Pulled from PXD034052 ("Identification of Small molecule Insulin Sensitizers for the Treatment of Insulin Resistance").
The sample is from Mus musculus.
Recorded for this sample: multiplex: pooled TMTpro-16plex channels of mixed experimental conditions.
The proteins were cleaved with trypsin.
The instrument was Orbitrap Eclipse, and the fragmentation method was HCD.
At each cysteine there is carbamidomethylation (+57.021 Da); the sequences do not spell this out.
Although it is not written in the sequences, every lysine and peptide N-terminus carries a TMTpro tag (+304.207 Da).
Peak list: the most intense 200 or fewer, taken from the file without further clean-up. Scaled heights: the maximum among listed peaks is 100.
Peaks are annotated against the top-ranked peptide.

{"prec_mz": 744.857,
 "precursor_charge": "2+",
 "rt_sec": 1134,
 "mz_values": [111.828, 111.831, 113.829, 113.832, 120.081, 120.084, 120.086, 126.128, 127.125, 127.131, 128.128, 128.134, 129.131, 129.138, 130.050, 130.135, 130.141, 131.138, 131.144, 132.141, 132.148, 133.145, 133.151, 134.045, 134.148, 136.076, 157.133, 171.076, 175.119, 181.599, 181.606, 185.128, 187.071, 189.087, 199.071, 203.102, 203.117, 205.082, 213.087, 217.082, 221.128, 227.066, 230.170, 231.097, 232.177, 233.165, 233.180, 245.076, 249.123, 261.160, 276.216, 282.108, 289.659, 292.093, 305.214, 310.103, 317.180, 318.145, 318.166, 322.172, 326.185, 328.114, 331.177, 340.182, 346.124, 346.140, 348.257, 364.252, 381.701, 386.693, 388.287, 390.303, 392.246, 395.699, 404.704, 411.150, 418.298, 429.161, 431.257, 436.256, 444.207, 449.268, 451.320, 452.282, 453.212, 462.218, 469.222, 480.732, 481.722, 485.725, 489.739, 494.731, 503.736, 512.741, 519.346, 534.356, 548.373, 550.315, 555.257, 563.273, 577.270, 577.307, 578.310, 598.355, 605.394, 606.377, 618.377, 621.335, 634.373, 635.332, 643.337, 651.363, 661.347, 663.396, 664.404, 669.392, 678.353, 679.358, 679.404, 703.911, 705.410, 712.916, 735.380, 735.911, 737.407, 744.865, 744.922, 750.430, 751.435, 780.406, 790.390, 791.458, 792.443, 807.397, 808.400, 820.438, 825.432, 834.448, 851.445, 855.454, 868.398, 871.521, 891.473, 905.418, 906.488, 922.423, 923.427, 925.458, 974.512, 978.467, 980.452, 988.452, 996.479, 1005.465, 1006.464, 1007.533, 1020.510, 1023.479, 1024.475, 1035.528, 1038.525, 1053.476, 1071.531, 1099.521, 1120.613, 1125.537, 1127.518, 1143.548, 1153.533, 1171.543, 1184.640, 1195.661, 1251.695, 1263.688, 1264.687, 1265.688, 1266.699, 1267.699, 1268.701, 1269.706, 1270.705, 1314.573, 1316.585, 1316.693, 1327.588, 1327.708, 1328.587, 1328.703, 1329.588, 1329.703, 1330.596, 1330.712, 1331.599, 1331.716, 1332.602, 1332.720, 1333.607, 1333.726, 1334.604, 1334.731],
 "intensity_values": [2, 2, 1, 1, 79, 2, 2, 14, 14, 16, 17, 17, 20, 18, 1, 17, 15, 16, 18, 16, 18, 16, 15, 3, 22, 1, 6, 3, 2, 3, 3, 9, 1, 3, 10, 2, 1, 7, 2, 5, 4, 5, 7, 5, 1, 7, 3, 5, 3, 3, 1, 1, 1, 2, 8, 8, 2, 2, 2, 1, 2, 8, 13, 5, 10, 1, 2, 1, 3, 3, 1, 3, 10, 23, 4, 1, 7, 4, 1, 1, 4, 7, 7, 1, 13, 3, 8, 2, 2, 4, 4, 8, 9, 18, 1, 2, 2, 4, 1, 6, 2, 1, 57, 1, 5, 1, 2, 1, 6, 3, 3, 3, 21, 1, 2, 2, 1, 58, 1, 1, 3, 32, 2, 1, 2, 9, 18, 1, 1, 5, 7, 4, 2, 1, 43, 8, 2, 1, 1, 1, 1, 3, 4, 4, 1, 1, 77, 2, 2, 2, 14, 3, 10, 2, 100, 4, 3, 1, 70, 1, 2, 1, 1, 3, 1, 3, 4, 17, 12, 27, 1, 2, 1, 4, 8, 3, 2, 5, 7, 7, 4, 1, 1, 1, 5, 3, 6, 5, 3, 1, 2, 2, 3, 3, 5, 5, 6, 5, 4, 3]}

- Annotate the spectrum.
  [(120.081, "imm F"), (126.128, "tag reporter"), (127.125, "tag reporter"), (127.131, "tag reporter"), (128.128, "tag reporter"), (128.134, "tag reporter"), (129.131, "tag reporter"), (129.138, "tag reporter"), (130.135, "tag reporter"), (130.141, "tag reporter"), (131.138, "tag reporter"), (131.144, "tag reporter"), (132.141, "tag reporter"), (132.148, "tag reporter"), (133.145, "tag reporter"), (133.151, "tag reporter"), (134.148, "tag reporter"), (157.133, "internal IA-CO"), (185.128, "internal IA"), (187.071, "y2-H2O"), (189.087, "internal DT-CO"), (199.071, "internal DT-H2O"), (203.102, "internal ET-CO"), (205.082, "y2"), (213.087, "internal ET-H2O"), (217.082, "internal DT"), (221.128, "internal TF-CO"), (227.066, "internal ED-H2O"), (231.097, "internal ET"), (233.165, "internal FI-CO"), (245.076, "internal ED"), (249.123, "internal TF"), (261.160, "internal FI"), (305.214, "whole tag"), (318.166, "y3"), (328.114, "internal TED-H2O"), (346.124, "internal TED"), (364.252, "a1"), (392.246, "b1"), (431.257, "b2-H2O"), (449.268, "b2"), (550.315, "a3"), (578.310, "b3"), (651.363, "a4"), (661.347, "b4-H2O"), (679.358, "b4"), (780.406, "a5"), (790.390, "b5-H2O"), (808.400, "b5"), (905.418, "b6-H2O"), (923.427, "b6"), (996.479, "a7"), (1006.464, "b7-H2O"), (1024.475, "b7"), (1143.548, "a8"), (1153.533, "b8-H2O"), (1171.543, "b8")]

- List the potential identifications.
  * SGETEDTFIAD, probability 99%

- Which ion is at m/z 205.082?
  The peak at m/z 205.082 is y2: the last 2 residues (AD), charge 1+.

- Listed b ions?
  b1, b2, b3, b4, b5, b6, b7 and b8.

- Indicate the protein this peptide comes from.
  Gamma-enolase (Eno2, P17183), residues 373 to 383; the same sequence is also encoded elsewhere (other genes: 3).

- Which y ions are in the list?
  y2 and y3.